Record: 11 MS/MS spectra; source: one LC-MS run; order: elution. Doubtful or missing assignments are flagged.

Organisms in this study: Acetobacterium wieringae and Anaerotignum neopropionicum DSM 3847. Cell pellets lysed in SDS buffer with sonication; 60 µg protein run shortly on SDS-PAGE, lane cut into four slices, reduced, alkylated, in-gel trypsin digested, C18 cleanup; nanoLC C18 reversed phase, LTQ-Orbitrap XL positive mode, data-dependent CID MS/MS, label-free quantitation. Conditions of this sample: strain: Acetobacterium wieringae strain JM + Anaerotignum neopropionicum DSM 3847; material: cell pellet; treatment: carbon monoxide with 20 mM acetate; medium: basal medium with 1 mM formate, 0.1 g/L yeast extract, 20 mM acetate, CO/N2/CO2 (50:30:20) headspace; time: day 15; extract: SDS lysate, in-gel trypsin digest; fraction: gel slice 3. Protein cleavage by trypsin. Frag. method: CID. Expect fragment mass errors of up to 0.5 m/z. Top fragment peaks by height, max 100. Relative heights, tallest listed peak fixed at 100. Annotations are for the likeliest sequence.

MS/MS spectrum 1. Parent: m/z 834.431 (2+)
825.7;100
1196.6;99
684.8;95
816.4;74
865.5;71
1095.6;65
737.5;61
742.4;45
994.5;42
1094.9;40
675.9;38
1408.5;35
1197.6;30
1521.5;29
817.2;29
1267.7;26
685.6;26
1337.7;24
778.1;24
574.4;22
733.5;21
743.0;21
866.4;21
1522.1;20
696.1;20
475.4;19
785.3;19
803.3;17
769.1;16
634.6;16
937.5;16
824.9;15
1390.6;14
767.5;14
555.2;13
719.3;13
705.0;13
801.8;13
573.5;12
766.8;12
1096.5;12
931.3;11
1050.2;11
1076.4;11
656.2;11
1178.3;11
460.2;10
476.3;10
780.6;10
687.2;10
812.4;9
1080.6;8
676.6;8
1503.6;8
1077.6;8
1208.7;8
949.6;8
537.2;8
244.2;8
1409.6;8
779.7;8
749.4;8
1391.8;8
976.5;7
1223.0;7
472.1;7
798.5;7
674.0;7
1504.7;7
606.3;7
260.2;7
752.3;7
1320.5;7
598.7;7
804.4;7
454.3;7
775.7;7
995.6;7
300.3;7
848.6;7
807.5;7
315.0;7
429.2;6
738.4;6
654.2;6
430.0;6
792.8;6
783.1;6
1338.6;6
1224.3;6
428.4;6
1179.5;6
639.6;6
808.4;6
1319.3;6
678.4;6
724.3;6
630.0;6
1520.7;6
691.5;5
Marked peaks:
260.2: y2
460.2: y4
574.4: y5
737.5: y6
865.5: y7
994.5: y8
1095.6: y9
1196.6: y10
1267.7: y11
634.6: y11²⁺
684.8: y12²⁺
742.4: y13²⁺
778.1: y14²⁺
300.3: b3
472.1: b5
573.5: b6
803.3: b8
931.3: b9
1208.7: b11
1337.7: b12
1408.5: b13
705.0: b13²⁺
719.3: y6-H2O
848.6: y7-NH3
976.5: y8-H2O
769.1: y14-H2O²⁺
454.3: b5-H2O
555.2: b6-H2O
656.2: b7-H2O
785.3: b8-H2O
1076.4: b10-H2O
1320.5: b12-NH3
1390.6: b13-H2O
1503.6: b14-H2O
825.7: p-H2O²⁺
738.4: y6 isotope
804.4: b8 isotope
866.4: y7 isotope
995.6: y8 isotope
1096.5: y9 isotope
1197.6: y10 isotope
1338.6: b12 isotope
1409.6: b13 isotope
Peptide call: LADTATTEKYNEAIK
Certainty: 0.99
Mods: none

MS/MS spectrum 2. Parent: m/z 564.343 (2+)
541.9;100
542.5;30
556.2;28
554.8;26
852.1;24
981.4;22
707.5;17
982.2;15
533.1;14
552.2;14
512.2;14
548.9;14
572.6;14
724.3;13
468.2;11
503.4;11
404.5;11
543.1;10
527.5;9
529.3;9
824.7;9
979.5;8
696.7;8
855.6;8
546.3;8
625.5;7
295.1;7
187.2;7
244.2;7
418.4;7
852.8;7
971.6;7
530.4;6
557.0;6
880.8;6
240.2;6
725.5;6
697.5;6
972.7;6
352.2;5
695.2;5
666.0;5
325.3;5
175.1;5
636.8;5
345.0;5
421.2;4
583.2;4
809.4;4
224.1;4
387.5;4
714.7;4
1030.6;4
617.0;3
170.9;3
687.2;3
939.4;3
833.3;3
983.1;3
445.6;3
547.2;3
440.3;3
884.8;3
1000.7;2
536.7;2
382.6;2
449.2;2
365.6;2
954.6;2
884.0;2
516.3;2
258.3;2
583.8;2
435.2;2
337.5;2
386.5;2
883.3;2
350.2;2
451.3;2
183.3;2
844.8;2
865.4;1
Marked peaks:
503.4: y4
512.2: b4
724.3: b6
981.4: b8
Peptide call: RILEIVQEK
Certainty: 0.75

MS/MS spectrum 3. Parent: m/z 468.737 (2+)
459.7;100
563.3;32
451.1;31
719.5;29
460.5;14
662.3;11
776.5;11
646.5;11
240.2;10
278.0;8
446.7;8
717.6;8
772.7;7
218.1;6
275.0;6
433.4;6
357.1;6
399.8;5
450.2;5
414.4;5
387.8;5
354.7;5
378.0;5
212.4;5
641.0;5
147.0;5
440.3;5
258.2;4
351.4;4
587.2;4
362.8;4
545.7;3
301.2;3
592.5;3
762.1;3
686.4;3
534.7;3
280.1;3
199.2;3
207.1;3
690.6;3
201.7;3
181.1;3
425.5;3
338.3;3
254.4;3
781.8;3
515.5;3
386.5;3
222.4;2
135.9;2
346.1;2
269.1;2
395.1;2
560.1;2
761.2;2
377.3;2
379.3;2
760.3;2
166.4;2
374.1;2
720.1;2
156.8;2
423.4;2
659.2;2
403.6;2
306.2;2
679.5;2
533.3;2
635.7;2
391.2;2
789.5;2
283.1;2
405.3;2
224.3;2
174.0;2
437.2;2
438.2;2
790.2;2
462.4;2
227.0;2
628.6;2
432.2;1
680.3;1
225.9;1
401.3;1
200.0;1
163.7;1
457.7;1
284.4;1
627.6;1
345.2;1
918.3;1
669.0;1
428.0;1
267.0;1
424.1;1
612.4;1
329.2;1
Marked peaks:
147.0: y1
218.1: y2
275.0: y3
662.3: b6
719.5: b7
240.2: b3-H2O
459.7: p-H2O²⁺
Peptide call: SGIC[Carbamidomethyl]MLGAK
Certainty: 0.45

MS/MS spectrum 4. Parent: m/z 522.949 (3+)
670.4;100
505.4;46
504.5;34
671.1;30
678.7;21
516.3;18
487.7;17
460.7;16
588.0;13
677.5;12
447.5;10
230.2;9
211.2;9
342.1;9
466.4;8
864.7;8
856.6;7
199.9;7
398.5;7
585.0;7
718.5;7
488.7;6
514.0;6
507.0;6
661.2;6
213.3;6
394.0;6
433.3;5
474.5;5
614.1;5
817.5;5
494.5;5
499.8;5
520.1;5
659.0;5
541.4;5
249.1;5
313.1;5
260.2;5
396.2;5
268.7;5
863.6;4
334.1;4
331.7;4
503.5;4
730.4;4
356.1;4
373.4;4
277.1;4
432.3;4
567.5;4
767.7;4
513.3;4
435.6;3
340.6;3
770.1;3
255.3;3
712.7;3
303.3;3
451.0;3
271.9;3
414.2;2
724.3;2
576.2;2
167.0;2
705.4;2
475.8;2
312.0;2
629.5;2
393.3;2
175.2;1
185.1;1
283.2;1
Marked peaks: no assignments
Peptide call: unassigned

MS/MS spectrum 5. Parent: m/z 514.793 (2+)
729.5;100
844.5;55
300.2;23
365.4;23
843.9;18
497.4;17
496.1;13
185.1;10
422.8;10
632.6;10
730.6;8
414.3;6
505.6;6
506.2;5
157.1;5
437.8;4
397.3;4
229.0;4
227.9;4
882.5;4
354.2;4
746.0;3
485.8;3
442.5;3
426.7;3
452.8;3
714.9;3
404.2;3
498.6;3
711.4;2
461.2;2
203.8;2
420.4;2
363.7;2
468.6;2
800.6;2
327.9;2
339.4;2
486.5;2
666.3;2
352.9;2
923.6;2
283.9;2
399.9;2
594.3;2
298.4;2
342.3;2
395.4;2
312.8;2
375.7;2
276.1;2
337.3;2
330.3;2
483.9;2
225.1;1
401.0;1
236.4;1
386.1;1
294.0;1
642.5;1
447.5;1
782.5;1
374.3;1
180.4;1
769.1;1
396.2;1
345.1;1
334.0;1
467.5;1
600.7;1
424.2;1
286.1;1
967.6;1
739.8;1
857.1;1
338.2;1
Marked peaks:
632.6: y5
729.5: y6
365.4: y6²⁺
844.5: y7
422.8: y7²⁺
185.1: b2
300.2: b3
397.3: b4
882.5: b8
157.1: a2
730.6: y6 isotope
Peptide call: LADPFQIPK
Certainty: 0.65

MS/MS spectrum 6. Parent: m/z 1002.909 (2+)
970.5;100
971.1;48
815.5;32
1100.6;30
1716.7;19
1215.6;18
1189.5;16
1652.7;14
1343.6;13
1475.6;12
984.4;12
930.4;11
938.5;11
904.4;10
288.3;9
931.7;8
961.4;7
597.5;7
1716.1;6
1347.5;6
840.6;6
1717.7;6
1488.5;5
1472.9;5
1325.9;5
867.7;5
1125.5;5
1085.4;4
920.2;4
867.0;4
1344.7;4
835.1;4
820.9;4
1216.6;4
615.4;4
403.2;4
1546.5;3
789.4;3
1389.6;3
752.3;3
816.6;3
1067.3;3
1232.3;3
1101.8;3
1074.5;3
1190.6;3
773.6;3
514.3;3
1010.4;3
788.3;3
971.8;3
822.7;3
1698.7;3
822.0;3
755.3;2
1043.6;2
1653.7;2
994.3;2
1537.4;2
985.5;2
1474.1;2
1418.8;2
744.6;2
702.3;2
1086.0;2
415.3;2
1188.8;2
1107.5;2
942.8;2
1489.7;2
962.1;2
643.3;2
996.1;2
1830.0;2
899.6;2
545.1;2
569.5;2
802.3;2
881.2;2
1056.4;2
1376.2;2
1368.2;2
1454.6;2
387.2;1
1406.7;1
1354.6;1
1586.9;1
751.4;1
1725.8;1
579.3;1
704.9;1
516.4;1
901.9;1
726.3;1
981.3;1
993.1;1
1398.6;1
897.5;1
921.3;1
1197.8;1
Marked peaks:
752.3: y6
938.5: y8
1085.4: y9
1347.5: y11
1418.8: y12
1475.6: y13
1215.6: y10-NH3
755.3: b8-H2O
1216.6: y10-NH3 isotope
Peptide call: EAEEAGADFFGEDDM[Oxidation]IDK
Certainty: 0.90
Mods: oxidation on M15

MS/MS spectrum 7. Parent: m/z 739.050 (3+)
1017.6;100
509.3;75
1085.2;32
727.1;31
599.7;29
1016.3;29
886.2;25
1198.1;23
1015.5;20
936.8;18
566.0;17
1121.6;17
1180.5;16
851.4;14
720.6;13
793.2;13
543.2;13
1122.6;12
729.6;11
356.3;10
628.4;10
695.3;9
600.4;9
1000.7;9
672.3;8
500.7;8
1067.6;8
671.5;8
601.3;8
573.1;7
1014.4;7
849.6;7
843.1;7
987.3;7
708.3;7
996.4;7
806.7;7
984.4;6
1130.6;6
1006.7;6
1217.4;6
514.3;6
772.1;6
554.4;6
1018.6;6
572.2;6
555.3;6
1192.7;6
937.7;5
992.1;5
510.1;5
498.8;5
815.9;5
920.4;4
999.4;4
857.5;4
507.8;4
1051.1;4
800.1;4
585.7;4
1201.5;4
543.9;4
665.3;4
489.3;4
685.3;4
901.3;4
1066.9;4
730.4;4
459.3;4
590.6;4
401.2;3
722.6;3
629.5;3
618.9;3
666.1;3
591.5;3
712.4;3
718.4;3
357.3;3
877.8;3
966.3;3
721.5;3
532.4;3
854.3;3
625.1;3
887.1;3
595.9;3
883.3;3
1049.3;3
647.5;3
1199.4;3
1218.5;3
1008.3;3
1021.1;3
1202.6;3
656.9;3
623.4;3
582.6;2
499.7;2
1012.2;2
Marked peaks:
489.3: y4
920.4: y8
1017.6: y9
509.3: y9²⁺
1130.6: y10
566.0: y10²⁺
1201.5: y11
851.4: y17²⁺
401.2: b4
514.3: b5
672.3: b7
729.6: b8
543.2: b12²⁺
599.7: b13²⁺
1067.6: b12-H2O
1018.6: y9 isotope
1202.6: y11 isotope
Peptide call: TLDAIASGATIAIPNDTTNEAR
Certainty: 0.99
Mods: none

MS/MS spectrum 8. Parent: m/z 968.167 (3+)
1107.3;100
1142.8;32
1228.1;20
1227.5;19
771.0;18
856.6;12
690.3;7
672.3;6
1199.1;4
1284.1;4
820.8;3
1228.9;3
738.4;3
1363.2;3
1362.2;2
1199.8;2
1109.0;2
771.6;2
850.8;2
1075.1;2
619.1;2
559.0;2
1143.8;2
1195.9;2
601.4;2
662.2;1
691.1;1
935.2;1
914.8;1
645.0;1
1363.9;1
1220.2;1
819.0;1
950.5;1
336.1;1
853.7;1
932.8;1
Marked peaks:
771.0: y14²⁺
820.8: y15²⁺
1107.3: y20²⁺
738.4: y20³⁺
1142.8: y21²⁺
1199.1: y22²⁺
1228.1: y23²⁺
1284.1: y24²⁺
856.6: y24³⁺
690.3: b7
672.3: b7-H2O
691.1: b7 isotope
Peptide call: DGYIGLAPM[Oxidation]TDLVPQDVQDKVNEVAAK
Certainty: 0.90
Mods: oxidation on M9

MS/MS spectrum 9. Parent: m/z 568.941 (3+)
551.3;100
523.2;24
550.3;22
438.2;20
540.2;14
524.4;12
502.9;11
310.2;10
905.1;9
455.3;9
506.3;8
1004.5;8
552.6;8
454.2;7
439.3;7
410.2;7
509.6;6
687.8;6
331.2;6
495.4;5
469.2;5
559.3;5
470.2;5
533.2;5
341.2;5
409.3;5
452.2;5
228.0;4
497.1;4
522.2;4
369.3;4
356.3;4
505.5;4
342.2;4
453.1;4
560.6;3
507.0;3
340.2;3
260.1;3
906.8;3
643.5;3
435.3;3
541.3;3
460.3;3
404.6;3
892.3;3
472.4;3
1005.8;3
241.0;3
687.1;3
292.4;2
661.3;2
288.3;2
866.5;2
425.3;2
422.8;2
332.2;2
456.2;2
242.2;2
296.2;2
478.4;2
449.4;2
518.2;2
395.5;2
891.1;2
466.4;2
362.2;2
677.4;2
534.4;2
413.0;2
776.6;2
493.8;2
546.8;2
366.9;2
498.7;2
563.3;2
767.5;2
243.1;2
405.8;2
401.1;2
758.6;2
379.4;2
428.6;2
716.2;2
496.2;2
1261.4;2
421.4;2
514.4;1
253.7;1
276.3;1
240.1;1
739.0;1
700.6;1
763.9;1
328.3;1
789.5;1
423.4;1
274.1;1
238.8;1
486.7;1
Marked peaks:
331.2: y3
559.3: y5
523.2: y10²⁺
661.3: b6
905.1: b8
Peptide call: DIM[Oxidation]DAVDEIGADISPK
Certainty: 0.90
Mods: oxidation on M3

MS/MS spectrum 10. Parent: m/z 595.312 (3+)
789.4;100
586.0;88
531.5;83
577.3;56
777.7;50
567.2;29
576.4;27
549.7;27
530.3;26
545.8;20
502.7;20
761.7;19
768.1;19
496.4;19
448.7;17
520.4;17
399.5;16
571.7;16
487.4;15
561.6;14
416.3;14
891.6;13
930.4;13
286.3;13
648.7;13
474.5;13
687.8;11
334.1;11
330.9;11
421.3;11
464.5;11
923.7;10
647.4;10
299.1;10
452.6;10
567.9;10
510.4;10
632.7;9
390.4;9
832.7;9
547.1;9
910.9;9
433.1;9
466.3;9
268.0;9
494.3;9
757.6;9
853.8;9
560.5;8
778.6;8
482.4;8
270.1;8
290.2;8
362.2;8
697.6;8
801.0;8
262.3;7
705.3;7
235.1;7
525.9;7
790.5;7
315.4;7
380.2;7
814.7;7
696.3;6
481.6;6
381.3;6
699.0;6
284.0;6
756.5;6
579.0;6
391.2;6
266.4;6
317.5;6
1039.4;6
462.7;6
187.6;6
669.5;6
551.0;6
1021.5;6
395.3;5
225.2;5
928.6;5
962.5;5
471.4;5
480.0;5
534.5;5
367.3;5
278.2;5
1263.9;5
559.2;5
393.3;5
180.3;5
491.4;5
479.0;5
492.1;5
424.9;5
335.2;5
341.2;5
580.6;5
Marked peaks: no assignments
Peptide call: no confident match

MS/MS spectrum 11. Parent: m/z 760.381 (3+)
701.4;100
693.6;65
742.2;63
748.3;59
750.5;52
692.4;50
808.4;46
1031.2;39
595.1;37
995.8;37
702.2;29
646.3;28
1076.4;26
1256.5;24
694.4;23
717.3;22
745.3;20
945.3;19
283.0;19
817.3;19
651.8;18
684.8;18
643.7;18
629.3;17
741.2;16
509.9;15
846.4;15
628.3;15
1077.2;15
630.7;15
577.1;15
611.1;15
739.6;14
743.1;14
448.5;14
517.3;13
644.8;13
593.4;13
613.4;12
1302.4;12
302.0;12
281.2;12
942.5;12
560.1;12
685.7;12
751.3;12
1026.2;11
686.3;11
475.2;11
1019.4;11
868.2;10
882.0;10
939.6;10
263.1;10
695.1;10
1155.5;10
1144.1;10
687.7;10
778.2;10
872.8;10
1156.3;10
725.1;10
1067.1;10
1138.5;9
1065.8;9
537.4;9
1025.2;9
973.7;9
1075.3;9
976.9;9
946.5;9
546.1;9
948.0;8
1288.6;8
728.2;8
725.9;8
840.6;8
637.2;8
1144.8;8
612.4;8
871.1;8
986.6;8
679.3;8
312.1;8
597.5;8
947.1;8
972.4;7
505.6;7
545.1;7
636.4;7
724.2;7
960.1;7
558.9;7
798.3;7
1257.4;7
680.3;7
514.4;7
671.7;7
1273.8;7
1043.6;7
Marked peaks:
517.3: y5
646.3: y6
745.3: y7
846.4: y8
595.1: y11²⁺
687.7: y13²⁺
960.1: y19²⁺
475.2: b4
778.2: b7
1019.4: b10
717.3: b14²⁺
882.0: b17²⁺
995.8: b19²⁺
1031.2: b20²⁺
1067.1: b21²⁺
628.3: y6-H2O
1043.6: y10-NH3
546.1: b5 or b11²⁺
629.3: b6-H2O or y6-NH3
817.3: y16²⁺ or b16²⁺
Peptide call: NM[Oxidation]VNATMAGLAELTTVEEVAAK
Certainty: 0.75
Could also be: NMVNATM[Oxidation]AGLAELTTVEEVAAK - 0.25
Too few site-determining ions to place the modification firmly.